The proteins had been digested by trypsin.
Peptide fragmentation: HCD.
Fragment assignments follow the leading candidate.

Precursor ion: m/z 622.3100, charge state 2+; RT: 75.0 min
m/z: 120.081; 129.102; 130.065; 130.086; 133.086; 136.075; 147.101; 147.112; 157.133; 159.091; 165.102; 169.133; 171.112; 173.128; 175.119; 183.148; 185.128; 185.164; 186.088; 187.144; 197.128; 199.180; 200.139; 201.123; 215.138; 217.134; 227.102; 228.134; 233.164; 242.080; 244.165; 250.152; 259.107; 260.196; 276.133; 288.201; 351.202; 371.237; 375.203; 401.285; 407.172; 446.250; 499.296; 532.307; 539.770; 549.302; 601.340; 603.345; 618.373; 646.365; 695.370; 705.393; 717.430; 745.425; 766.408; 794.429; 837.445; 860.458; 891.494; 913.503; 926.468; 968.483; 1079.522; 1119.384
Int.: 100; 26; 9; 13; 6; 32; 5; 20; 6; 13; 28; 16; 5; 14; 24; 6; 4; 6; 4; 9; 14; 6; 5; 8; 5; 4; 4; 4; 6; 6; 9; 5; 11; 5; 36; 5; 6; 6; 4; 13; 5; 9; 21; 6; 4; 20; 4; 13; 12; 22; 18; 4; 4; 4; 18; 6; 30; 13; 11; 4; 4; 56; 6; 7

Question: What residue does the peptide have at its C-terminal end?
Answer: Arginine (R).

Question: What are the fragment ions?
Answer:
175.12 → y1+ +R
288.20 → y2+ +L
401.29 → y3+ +L
603.35 → y5+ +SN(deam)
766.41 → y6+ +Y
837.45 → y7+ +A
968.48 → y8+ +M
276.13 → b2+ +FQ
407.17 → b3+ +M
1079.52 → y9-NH3+
539.77 → y9-H2O++
259.11 → b2-NH3+
120.08 → F immonium
136.08 → Y immonium

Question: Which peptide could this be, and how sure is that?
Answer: FQMAYSN(deam)LLR
How sure: secure, 99%
Alternatives: none close

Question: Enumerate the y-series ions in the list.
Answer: y1, y2, y3, y5, y6, y7 and y8.

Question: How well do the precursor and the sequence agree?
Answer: Calculated m/z 622.3106 implies an error of -1.0 ppm.